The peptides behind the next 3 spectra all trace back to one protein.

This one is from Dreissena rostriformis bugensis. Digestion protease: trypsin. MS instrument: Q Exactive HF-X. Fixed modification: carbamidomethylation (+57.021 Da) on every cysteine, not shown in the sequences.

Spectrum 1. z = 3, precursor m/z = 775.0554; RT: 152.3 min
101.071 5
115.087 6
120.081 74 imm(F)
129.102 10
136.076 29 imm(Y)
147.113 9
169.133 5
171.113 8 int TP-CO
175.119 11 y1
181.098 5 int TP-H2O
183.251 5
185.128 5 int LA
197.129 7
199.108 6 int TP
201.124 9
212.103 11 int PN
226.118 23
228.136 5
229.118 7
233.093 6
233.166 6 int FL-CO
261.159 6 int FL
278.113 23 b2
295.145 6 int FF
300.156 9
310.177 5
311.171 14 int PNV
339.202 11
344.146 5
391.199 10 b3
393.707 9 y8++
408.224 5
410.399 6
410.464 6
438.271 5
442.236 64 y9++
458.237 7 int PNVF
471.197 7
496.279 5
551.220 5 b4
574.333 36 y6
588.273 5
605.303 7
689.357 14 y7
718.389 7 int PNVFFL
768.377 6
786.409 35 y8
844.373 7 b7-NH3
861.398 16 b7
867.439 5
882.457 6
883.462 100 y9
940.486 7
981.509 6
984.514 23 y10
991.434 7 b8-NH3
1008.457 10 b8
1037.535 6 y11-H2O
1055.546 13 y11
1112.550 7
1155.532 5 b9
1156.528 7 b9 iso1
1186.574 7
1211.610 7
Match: YNLCPNVFFLATPPDSGALAR
Estimated confidence: 0.99

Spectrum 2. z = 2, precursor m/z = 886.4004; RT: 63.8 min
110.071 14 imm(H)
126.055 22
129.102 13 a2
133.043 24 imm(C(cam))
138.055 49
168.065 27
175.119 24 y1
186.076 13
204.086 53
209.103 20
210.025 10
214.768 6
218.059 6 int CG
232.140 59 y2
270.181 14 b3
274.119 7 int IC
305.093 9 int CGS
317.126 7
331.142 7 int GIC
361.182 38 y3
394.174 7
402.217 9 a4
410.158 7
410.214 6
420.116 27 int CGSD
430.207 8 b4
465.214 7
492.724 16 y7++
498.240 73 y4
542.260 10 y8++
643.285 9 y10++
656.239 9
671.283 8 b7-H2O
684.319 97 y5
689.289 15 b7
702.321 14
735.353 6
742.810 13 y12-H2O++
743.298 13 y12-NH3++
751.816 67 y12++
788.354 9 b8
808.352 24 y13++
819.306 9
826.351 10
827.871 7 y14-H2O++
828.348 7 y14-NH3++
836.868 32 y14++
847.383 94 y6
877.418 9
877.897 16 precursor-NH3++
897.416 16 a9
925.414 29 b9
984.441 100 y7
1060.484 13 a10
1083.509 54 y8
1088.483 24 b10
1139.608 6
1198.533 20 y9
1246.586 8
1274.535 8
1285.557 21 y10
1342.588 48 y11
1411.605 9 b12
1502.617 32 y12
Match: VGICGSDVHYWHEGR
Estimated confidence: 0.99

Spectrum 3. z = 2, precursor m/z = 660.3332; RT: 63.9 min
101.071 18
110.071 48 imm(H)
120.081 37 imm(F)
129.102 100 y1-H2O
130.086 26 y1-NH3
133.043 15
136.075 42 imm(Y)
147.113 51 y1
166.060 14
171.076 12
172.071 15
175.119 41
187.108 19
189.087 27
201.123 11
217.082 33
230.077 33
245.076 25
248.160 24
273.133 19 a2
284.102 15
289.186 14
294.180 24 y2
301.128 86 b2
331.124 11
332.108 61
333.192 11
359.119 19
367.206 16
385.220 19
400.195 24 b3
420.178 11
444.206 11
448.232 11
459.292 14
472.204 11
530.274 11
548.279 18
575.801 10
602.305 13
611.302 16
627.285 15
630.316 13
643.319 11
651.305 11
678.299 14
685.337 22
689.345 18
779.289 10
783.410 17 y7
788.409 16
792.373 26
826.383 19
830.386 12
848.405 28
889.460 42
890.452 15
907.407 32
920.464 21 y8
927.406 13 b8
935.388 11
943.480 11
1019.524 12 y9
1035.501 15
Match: YHVHGADFVFK
Estimated confidence: 0.99

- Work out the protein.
  Sorbitol dehydrogenase (DPMN_051094, A0A9D4HMZ2, Dreissena polymorpha).

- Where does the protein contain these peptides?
  VGICGSDVHYWHEGR (4-18), YNLCPNVFFLATPPDSGALAR (74-94), YHVHGADFVFK (95-105).

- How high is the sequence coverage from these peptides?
  15% (47 of 317 residues).